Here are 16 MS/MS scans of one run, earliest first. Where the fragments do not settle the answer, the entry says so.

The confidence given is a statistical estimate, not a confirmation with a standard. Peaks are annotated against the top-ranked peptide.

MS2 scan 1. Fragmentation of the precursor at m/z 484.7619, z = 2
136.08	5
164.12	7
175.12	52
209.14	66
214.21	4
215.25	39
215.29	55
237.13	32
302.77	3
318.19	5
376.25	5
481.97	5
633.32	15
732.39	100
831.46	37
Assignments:
  175.12 y1
  209.14 a2
  237.13 b2
  318.19 b3-H2O
  633.32 y5
  732.39 y6
  831.46 y7
Peptide matches:
#1 HVVTEIDR (confidence 90%)

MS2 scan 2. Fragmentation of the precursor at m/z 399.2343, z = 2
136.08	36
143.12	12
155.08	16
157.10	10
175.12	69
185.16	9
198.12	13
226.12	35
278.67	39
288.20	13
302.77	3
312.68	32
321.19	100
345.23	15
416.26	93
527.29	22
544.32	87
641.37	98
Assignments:
  157.10 b2
  175.12 y1
  198.12 int PQ-CO
  226.12 int PQ
  288.20 y2
  312.68 y6-NH3²⁺
  321.19 y6²⁺
  345.23 y3
  416.26 y4
  527.29 y5-NH3
  544.32 y5
  641.37 y6
Peptide matches:
#1 GVPQAGIR (confidence 99%)

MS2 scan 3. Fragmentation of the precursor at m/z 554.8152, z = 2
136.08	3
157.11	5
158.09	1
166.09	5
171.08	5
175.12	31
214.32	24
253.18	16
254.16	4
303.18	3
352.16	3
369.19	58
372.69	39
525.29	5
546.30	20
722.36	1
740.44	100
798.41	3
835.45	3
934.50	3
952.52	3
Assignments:
  157.11 y1-H2O
  158.09 y1-NH3
  175.12 y1
  254.16 b2
  352.16 b3-NH3
  369.19 b3
  546.30 parent-NH3²⁺
  722.36 b7
  740.44 y7
  835.45 b8
  934.50 b9
  952.52 y9
Peptide matches:
#1 RPDPQAGLVR (confidence 95%)

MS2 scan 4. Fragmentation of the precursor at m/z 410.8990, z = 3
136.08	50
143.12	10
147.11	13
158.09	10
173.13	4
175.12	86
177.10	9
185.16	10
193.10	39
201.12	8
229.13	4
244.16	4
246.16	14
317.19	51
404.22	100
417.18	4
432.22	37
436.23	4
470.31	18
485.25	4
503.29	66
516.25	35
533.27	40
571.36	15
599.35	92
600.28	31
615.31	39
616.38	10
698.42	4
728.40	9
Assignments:
  158.09 y1-NH3
  173.13 int LS-CO
  175.12 y1
  201.12 int LS
  229.13 y2-NH3
  246.16 y2
  317.19 y3
  432.22 y4
  470.31 b4
  533.27 y5
  571.36 a5
  599.35 b5
  615.31 y6-NH3
  698.42 b6
Peptide matches:
#1 RLSLEVTDAAR (confidence 99%)

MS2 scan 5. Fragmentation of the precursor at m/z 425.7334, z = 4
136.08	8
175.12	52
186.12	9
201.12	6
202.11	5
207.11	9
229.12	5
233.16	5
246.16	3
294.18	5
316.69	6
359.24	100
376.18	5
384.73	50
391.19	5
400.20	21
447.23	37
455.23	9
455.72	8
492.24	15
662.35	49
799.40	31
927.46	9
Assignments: no ion series assigned
Peptide matches: unidentified

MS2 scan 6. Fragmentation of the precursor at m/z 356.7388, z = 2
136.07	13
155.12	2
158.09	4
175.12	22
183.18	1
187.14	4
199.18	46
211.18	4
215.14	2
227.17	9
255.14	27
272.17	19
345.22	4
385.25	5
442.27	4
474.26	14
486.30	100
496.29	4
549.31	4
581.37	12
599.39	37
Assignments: no ion series assigned
Peptide matches: none found

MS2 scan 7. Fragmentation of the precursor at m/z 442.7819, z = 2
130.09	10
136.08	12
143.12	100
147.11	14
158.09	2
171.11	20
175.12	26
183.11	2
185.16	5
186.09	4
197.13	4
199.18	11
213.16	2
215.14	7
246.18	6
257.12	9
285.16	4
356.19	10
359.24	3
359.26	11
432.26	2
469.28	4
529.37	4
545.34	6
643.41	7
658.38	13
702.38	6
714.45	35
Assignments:
  130.09 y1-NH3
  143.12 a2
  147.11 y1
  158.09 int AN-CO
  171.11 b2
  185.16 int VL-CO
  186.09 int AN
  213.16 int VL
  246.18 y2
  257.12 int ANA
  285.16 int NAV
  356.19 b4
  359.26 y3
  529.37 y5
  643.41 y6
  714.45 y7
Peptide matches:
#1 IGANAVLVK (confidence 90%)

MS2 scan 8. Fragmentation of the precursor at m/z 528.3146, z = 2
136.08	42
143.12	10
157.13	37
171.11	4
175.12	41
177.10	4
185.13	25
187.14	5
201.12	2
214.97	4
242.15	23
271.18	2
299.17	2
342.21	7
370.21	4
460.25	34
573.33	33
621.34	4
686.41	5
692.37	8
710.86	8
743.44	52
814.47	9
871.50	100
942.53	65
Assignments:
  143.12 a2
  171.11 b2
  175.12 y1
  242.15 b3
  342.21 a5
  370.21 b5
  573.33 y5
  686.41 y6
  743.44 y7
  814.47 y8
  942.53 y10
Peptide matches:
#1 LGAAGIVAEVR (confidence 99%)

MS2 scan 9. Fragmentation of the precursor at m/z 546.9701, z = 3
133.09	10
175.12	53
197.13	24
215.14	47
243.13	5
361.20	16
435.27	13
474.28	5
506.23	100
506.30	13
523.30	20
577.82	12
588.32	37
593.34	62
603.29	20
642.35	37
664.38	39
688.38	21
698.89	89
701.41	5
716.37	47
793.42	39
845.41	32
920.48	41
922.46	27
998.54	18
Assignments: no ion series assigned
Peptide matches: no confident match

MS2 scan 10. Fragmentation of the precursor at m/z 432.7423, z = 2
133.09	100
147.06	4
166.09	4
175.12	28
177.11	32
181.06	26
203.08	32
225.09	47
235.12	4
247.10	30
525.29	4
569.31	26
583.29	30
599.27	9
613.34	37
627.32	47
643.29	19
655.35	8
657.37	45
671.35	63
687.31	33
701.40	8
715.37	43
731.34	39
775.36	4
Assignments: no ion series assigned
Peptide matches: not identified

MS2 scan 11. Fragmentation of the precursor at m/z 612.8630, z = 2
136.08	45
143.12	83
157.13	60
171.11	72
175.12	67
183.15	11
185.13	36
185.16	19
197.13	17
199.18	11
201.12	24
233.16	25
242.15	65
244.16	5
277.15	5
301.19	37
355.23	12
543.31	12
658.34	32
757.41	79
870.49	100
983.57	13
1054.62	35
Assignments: no ion series assigned
Peptide matches: no peptide assigned

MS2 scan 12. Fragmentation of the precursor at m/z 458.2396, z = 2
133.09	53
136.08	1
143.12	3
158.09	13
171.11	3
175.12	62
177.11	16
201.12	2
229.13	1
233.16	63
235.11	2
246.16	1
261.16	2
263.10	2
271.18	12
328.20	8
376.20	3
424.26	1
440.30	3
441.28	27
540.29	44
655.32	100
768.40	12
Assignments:
  158.09 y1-NH3
  175.12 y1
  229.13 y2-NH3
  233.16 a2
  235.11 int DF-CO
  246.16 y2
  261.16 b2
  263.10 int DF
  376.20 y3-NH3
  540.29 y4
  655.32 y5
  768.40 y6
Peptide matches:
#1 FIDFFAR (confidence 90%)

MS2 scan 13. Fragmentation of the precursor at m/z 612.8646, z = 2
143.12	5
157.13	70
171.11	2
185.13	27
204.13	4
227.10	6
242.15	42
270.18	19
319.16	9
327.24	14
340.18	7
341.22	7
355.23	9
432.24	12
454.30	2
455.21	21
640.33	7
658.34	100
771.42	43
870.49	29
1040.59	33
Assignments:
  143.12 int GI-CO
  157.13 a2
  171.11 int GI
  185.13 b2
  242.15 b3
  270.18 int GIV
  327.24 a4
  341.22 int AGIV
  355.23 b4
  454.30 b5
  771.42 y7
  870.49 y8
  1040.59 y10
Peptide matches:
#1 LAGIVDRLPATV (confidence 40%)
#2 anything else (confidence 60%)

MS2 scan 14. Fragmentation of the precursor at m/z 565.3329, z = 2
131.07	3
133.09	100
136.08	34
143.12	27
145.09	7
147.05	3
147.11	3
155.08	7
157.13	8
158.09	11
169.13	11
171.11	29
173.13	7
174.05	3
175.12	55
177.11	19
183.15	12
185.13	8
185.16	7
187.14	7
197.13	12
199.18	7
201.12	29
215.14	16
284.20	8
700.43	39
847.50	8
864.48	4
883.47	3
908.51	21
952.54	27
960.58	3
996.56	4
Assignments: no ion series assigned
Peptide matches: no peptide assigned

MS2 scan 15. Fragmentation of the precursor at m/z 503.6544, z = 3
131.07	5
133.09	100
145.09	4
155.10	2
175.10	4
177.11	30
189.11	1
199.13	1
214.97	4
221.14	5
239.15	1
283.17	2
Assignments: no ion series assigned
Peptide matches: none found

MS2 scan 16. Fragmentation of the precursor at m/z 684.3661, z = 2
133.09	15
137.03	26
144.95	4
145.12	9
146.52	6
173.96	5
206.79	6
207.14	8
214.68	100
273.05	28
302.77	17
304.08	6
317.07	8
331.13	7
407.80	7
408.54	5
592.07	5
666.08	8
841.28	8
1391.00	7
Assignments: no ion series assigned
Peptide matches: no reliable match

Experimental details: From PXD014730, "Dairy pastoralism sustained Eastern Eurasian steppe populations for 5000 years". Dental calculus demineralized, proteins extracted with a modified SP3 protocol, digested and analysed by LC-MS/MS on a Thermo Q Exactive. Sample conditions: organism: Homo sapiens (ancient); material: dental calculus; extract: demineralized, SP3 protein extraction. Peptides were generated by digestion with trypsin. The mass spectrometer used for acquisition was Q Exactive.